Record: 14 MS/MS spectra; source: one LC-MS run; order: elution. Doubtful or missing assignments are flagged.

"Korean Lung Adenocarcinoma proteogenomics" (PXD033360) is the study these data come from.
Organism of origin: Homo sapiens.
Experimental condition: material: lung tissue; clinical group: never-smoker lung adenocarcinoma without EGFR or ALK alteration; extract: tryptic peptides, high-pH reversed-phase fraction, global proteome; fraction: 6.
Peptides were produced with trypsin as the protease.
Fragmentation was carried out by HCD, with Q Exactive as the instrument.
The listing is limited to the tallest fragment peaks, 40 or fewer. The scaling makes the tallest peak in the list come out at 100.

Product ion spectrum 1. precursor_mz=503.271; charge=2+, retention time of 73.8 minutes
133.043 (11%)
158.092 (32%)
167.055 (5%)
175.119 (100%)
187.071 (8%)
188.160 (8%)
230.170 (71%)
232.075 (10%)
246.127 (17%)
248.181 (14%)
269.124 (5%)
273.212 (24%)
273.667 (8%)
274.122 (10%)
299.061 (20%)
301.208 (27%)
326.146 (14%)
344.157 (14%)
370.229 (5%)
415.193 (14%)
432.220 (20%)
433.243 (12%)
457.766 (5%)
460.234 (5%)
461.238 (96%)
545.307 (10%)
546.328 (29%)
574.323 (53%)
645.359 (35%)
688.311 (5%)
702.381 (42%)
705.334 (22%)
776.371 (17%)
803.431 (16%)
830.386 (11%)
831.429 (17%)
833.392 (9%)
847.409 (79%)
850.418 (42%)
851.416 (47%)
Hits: {"(+229.16)-AC(+57.02)IAGER": "99%"}
Peak assignments: 175.119 = y1 | 461.238 = b2 | 230.170 = whole tag | 574.323 = b3 | 702.381 = b5 | 645.359 = b4 | 158.092 = y1-NH3 | 546.328 = a3 | 301.208 = b1 | 273.212 = a1 | 705.334 = y6 | 432.220 = y4 | 831.429 = b6 | 246.127 = internal C(+57.02)I-CO | 803.431 = a6 | 344.157 = y3-NH3 | 415.193 = y4-NH3 | 433.243 = a2 | 133.043 = immonium C(cam) | 274.122 = internal C(+57.02)I | 545.307 = y5 | 187.071 = internal GE | 688.311 = y6-NH3

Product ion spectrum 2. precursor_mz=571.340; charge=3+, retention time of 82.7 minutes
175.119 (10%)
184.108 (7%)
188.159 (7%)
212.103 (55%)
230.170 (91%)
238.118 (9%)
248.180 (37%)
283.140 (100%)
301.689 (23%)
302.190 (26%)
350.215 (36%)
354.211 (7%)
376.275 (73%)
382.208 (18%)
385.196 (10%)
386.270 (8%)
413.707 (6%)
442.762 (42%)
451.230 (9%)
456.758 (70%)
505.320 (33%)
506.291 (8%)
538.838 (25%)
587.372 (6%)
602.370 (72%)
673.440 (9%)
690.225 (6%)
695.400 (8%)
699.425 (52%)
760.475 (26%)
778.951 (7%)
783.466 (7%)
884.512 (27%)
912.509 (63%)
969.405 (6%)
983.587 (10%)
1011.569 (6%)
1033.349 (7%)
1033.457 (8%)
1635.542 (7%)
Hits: {"(+229.16)-RPGTAAEVPPEK(+229.16) isolated at M+2": "99%"}
Peak assignments: 230.170 = whole tag | 376.275 = y1 | 602.370 = y3 | 456.758 = b7²⁺ | 912.509 = b7 | 699.425 = y4 | 350.215 = y4²⁺ | 505.320 = y2 | 884.512 = a7 | 302.190 = y3²⁺+i | 301.689 = y3²⁺ | 983.587 = a8 | 386.270 = b1 | 506.291 = b8²⁺ | 695.400 = b5-NH3 | 783.466 = b6 | 1011.569 = b8

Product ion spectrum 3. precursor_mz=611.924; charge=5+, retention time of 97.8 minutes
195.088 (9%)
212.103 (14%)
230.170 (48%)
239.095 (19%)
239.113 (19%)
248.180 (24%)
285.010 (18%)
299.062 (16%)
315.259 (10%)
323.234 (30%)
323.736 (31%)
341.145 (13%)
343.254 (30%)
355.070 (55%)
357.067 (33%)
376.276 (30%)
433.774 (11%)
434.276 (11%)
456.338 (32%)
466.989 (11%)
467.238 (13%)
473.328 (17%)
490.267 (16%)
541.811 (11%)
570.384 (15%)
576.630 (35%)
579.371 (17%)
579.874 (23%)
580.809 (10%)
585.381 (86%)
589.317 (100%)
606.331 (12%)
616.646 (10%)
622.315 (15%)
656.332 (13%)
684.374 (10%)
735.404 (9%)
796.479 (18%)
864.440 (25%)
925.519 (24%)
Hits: {"(+229.16)-IIEPNEVTHSGDTGVETDGRM(+15.99)PPK(+229.16) isolated at M+2": "85%", "something unlisted": "15%"}
Peak assignments: 585.381 = b3 | 230.170 = whole tag | 456.338 = b2 | 343.254 = b1 | 376.276 = y1 | 925.519 = b6 | 796.479 = b5 | 473.328 = y2 | 570.384 = y3 | 341.145 = internal EPN | 315.259 = a1

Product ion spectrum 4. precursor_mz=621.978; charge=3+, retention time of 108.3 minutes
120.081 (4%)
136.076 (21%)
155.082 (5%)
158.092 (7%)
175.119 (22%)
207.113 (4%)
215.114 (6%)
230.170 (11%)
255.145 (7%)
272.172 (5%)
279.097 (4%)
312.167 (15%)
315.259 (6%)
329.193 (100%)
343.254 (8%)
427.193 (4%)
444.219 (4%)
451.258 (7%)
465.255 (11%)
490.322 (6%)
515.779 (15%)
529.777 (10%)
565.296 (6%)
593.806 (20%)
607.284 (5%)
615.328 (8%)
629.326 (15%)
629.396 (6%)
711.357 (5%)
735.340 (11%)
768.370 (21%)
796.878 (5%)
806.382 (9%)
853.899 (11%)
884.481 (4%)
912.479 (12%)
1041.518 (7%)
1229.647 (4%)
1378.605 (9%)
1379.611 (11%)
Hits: {"(+229.16)-IFRD(-18.01)GEEAGAYDGPR": "60%", "(+229.16)-IFRDGE(-18.01)EAGAYDGPR": "30%"}
The site of the modification is ambiguous.
Peak assignments for the first candidate: 329.193 = y3 | 175.119 = y1 | 768.370 = b12²⁺ | 136.076 = immonium Y | 593.806 = b9²⁺ | 629.326 = b10²⁺ | 312.167 = y3-NH3 | 912.479 = b6-NH3 | 735.340 = y7 | 230.170 = whole tag | 465.255 = b6²⁺ | 529.777 = b7²⁺ | 806.382 = y8 | 343.254 = b1 | 1041.518 = b7-NH3 | 255.145 = y2-NH3 | 158.092 = y1-NH3 | 490.322 = b2 | 315.259 = a1 | 565.296 = b8²⁺ | 629.396 = b3-NH3 | 607.284 = y5 | 155.082 = internal GP | 796.878 = b13²⁺ | 272.172 = y2 | 444.219 = y4 | 279.097 = internal YD | 427.193 = y4-NH3 | 120.081 = immonium F

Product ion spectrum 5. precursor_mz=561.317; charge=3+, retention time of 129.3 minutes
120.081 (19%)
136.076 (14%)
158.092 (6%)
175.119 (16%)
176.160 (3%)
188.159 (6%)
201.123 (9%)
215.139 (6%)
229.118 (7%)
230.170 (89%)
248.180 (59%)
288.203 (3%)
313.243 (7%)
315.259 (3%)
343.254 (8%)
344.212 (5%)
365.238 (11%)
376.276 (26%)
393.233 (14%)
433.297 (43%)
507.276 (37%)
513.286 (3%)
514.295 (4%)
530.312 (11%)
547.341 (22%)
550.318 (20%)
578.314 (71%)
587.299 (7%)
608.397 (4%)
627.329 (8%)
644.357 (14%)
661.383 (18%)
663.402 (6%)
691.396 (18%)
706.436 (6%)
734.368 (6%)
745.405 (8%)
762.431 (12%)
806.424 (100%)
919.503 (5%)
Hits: {"(+229.16)-YNALDLTNNGK(+229.16) isolated at M+1": "99%"}
Peak assignments: 806.424 = b5 | 230.170 = whole tag | 578.314 = b3 | 433.297 = y2 | 507.276 = b2 | 376.276 = y1 | 547.341 = y3 | 550.318 = a3 | 661.383 = y4 | 691.396 = b4 | 136.076 = immonium Y | 644.357 = y4-NH3 | 393.233 = b1 | 762.431 = y5 | 530.312 = y3-NH3 | 365.238 = a1 | 201.123 = internal LD-CO | 745.405 = y5-NH3 | 229.118 = internal LD | 215.139 = internal LT | 663.402 = a4 | 919.503 = b6

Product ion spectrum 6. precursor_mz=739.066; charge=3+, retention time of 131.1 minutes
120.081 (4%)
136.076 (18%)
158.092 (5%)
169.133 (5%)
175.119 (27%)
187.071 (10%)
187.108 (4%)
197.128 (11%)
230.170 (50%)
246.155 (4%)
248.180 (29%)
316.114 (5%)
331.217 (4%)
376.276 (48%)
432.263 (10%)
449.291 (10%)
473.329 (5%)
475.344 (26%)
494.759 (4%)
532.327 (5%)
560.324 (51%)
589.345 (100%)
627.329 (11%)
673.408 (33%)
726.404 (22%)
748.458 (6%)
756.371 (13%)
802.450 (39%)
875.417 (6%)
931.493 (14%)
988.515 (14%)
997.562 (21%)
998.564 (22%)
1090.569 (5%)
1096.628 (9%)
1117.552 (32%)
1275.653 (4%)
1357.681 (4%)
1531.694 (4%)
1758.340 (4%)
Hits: {"(+229.16)-TTQLEEGEVGTLHPVFAR isolated at M+2": "99%"}
Peak assignments: 589.345 = y5 | 560.324 = b3 | 230.170 = whole tag | 802.450 = b5 | 673.408 = b4 | 1117.552 = b8 | 175.119 = y1 | 726.404 = y6 | 998.564 = y9+i | 997.562 = y9 | 988.515 = b7 | 931.493 = b6 | 197.128 = internal PV | 432.263 = b2 | 187.071 = internal EG | 1096.628 = y10 | 158.092 = y1-NH3 | 532.327 = a3 | 316.114 = internal EEG | 169.133 = internal PV-CO | 120.081 = immonium F | 331.217 = b1 | 246.155 = y2

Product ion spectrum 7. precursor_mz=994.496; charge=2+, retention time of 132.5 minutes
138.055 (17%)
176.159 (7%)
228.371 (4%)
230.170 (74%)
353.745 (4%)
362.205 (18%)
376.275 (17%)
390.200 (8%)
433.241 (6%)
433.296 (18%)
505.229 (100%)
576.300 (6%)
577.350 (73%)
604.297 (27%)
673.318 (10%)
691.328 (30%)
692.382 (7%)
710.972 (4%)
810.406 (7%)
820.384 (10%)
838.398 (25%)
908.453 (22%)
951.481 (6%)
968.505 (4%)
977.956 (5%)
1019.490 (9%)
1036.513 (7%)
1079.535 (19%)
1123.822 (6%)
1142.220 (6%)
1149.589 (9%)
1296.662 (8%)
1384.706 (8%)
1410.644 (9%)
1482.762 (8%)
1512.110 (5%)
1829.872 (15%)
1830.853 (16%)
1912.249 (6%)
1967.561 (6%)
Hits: {"(+229.16)-C(+57.02)DVSFLQSEDGSGK(+229.16) isolated at M+1": "99%"}
Peak assignments: 505.229 = b2 | 230.170 = whole tag | 577.350 = y4 | 691.328 = b4 | 604.297 = b3 | 838.398 = b5 | 908.453 = y7 | 1079.535 = b7 | 433.296 = y2 | 362.205 = a1 | 376.275 = y1 | 820.384 = b5-H2O | 673.318 = b4-H2O | 1410.644 = b10 | 1149.589 = y9 | 1019.490 = y8-NH3 | 1482.762 = y12 | 390.200 = b1 | 1296.662 = y10 | 1036.513 = y8 | 692.382 = y5 | 810.406 = a5 | 576.300 = a3 | 951.481 = b6

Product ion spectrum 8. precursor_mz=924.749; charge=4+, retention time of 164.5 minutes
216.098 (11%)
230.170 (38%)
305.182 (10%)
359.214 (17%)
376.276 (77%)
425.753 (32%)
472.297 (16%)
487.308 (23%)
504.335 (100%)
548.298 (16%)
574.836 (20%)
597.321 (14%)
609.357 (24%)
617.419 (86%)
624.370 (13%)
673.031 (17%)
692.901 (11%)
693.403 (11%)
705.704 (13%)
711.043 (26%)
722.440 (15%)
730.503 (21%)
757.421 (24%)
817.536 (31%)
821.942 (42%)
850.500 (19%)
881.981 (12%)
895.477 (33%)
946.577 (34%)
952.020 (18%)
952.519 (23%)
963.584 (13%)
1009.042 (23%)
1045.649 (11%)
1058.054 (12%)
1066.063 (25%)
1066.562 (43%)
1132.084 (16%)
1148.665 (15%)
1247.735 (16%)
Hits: {"(+229.16)-EIHLQIGQVHEEFINNMANTTVESLIQK(+229.16) isolated at M+2": "95%"}
Peak assignments: 504.335 = y2 | 617.419 = y3 | 376.276 = y1 | 1066.562 = b16²⁺+i | 821.942 = b12²⁺ | 230.170 = whole tag | 946.577 = y6 | 895.477 = b13²⁺ | 425.753 = b5²⁺ | 817.536 = y5 | 711.043 = b16³⁺ | 1066.063 = b16²⁺ | 609.357 = b3 | 757.421 = b11²⁺ | 952.519 = b14²⁺+i | 487.308 = y2-NH3 | 1009.042 = b15²⁺ | 730.503 = y4 | 574.836 = b8²⁺ | 850.500 = b5 | 952.020 = b14²⁺ | 359.214 = b1 | 673.031 = b15³⁺ | 1247.735 = b9 | 472.297 = b2 | 548.298 = b12³⁺ | 1148.665 = b8 | 722.440 = b4 | 597.321 = b13³⁺ | 963.584 = b6 | 624.370 = b9²⁺ | 693.403 = b10²⁺+i | 216.098 = internal NT | 692.901 = b10²⁺ | 1045.649 = y7 | 305.182 = b3²⁺

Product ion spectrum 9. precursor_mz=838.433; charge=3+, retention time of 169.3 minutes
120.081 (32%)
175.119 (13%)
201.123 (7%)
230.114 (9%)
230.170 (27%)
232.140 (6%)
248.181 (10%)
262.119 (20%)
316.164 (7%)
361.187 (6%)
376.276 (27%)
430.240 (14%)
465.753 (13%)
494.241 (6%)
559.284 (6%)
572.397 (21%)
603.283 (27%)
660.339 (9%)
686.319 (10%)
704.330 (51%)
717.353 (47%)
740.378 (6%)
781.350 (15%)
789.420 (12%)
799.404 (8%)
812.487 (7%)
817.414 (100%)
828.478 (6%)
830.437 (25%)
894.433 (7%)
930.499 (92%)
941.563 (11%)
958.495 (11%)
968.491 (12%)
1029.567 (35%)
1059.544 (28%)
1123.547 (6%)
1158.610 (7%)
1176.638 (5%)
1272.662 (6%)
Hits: {"(+229.16)-EEDTILVFNVTQLGTEATM(+15.99)R isolated at M+1": "99%"}
Peak assignments: 817.414 = b5 | 930.499 = b6 | 704.330 = b4 | 717.353 = y7-CH4SO | 1029.567 = b7 | 120.081 = immonium F | 1059.544 = y10-CH4SO | 603.283 = b3 | 230.170 = whole tag | 830.437 = y8-CH4SO | 262.119 = internal FN | 781.350 = y7 | 430.240 = y4-CH4SO | 175.119 = y1 | 789.420 = a5 | 958.495 = y9-CH4SO | 686.319 = b4-H2O | 230.114 = internal TQ | 799.404 = b5-H2O | 894.433 = y8 | 1158.610 = y11-CH4SO | 201.123 = internal VT | 361.187 = internal VFN | 1272.662 = b9-H2O | 559.284 = y5-CH4SO | 1123.547 = y10 | 494.241 = y4 | 1176.638 = b8

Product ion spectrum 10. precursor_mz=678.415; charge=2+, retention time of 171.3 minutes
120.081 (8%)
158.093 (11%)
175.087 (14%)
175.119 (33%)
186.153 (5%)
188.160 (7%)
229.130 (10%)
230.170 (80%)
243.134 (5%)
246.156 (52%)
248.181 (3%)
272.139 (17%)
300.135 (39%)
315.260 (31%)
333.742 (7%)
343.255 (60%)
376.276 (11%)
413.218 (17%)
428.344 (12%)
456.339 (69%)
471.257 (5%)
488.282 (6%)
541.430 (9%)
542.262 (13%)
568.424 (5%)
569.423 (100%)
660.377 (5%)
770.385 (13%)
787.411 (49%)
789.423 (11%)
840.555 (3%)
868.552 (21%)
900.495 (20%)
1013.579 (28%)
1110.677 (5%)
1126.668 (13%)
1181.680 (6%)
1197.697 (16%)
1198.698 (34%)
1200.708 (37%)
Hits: {"(+229.16)-LLLPW(+15.99)LEAR": "60%", "(+229.16)-LLLP(+15.99)WLEAR": "15%", "something unlisted": "25%"}
The site of the modification is ambiguous.
Peak assignments for the first candidate: 569.423 = b3 | 230.170 = whole tag | 456.339 = b2 | 343.255 = b1 | 246.156 = y2 | 787.411 = y6 | 300.135 = internal PW(+15.99) | 175.119 = y1 | 315.260 = a1 | 1013.579 = y8 | 868.552 = b5 | 900.495 = y7 | 272.139 = internal PW(+15.99)-CO | 413.218 = internal LPW(+15.99) | 770.385 = y6-NH3 | 542.262 = internal PW(+15.99)LE | 428.344 = a2 | 158.093 = y1-NH3 | 229.130 = y2-NH3 | 541.430 = a3 | 488.282 = y4 | 243.134 = internal LE | 471.257 = y4-NH3 | 1110.677 = b7 | 840.555 = a5

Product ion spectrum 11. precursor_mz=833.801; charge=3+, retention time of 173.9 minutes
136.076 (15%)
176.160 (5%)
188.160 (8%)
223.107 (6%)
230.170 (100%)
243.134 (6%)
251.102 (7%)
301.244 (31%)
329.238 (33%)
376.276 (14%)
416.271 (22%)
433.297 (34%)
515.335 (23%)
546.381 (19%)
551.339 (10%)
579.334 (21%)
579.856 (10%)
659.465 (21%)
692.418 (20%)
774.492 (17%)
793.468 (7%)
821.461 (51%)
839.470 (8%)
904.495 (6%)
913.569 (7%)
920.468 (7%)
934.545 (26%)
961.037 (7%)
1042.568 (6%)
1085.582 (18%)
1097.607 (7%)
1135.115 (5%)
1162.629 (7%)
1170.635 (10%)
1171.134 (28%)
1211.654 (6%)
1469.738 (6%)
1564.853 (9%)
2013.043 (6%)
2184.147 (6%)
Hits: {"(+229.16)-VSYLEIYNEEVRDLLGK(+229.16) isolated at M+1": "99%"}
Peak assignments: 230.170 = whole tag | 821.461 = b5 | 433.297 = y2 | 329.238 = b1 | 301.244 = a1 | 934.545 = b6 | 515.335 = y7²⁺ | 416.271 = b2 | 579.334 = b3 | 659.465 = y4 | 692.418 = b4 | 546.381 = y3 | 1085.582 = y16²⁺ | 774.492 = y5 | 136.076 = immonium Y | 376.276 = y1 | 551.339 = a3 | 579.856 = y8²⁺ | 1564.853 = y11 | 839.470 = y12²⁺ | 793.468 = a5 | 1097.607 = b7 | 920.468 = b13²⁺ | 913.569 = y6-NH3 | 251.102 = internal SY | 223.107 = internal SY-CO | 1469.738 = b10 | 1211.654 = b8 | 243.134 = internal LE

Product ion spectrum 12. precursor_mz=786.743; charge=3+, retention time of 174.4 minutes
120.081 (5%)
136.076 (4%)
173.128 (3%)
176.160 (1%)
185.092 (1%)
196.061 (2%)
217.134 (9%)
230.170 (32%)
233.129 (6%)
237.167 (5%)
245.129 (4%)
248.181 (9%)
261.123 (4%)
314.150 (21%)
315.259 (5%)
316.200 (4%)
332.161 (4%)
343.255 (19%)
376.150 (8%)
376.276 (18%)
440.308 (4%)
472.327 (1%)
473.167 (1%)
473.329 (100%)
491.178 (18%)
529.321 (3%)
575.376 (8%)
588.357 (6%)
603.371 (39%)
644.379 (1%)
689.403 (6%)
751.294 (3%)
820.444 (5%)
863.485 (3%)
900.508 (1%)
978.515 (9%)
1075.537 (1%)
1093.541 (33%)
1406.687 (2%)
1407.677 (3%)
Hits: {"(+229.16)-LPYPYDDPFSLMTDPK(+229.16) isolated at M+1": "99%"}
Peak assignments: 473.329 = y2 | 603.371 = b3 | 1093.541 = b7 | 230.170 = whole tag | 314.150 = internal PFS-H2O | 343.255 = b1 | 376.276 = y1 | 491.178 = internal PYDD | 217.134 = internal PF-CO | 978.515 = b6 | 575.376 = a3 | 376.150 = internal PYD | 689.403 = y4 | 588.357 = y3 | 233.129 = internal PY-CO | 315.259 = a1 | 120.081 = immonium F | 237.167 = y2²⁺ | 820.444 = y5 | 136.076 = immonium Y | 440.308 = b2 | 261.123 = internal PY | 332.161 = internal PFS | 245.129 = internal PF | 863.485 = b5 | 751.294 = internal PYPYDD | 1406.687 = b10-H2O | 1075.537 = b7-H2O

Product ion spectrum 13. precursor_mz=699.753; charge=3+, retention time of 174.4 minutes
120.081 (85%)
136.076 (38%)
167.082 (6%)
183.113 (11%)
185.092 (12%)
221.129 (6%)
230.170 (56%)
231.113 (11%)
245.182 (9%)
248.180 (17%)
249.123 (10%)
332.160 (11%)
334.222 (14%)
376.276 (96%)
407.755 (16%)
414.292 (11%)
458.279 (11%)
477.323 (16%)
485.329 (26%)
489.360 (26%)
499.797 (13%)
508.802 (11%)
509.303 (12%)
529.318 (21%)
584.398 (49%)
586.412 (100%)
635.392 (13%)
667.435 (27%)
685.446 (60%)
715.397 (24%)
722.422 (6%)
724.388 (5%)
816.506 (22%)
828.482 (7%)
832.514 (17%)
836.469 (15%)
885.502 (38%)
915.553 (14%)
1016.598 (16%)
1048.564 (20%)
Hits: {"(+229.16)-ALAVTFTTFVTEPLK(+229.16) isolated at M+1": "99%"}
Peak assignments: 586.412 = y3 | 376.276 = y1 | 120.081 = immonium F | 685.446 = b5 | 230.170 = whole tag | 584.398 = b4 | 667.435 = b5-H2O | 489.360 = y2 | 485.329 = b3 | 816.506 = y5 | 832.514 = b6 | 1016.598 = b8-H2O | 414.292 = b2 | 231.113 = internal TF-H2O | 249.123 = internal TF | 245.182 = y2²⁺ | 221.129 = internal TF-CO

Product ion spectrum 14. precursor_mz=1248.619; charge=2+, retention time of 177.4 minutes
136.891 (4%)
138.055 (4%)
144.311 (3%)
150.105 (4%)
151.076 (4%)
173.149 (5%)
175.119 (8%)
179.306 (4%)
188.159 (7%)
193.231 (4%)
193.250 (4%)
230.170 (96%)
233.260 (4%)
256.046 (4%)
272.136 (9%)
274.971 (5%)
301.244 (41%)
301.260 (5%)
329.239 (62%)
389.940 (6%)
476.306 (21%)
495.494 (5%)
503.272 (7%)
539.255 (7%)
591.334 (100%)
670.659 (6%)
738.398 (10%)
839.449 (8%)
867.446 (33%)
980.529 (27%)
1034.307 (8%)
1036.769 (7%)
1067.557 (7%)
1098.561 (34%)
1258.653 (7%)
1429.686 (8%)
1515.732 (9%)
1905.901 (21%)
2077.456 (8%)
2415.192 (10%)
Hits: {"(+229.16)-VFDFELSSQDMTTLLSYNR isolated at M+1": "90%", "(+229.16)-VFDFELSSQ(+0.98)DMTTLLSYNR": "5%"}
Deamidation and a 13C precursor both add about 1 Da.
Peak assignments for the first candidate: 591.334 = b3 | 230.170 = whole tag | 329.239 = b1 | 301.244 = a1 | 1098.561 = y9 | 867.446 = b5 | 980.529 = b6 | 476.306 = b2 | 738.398 = b4 | 272.136 = y2-NH3 | 175.119 = y1 | 839.449 = a5 | 1067.557 = b7 | 539.255 = y4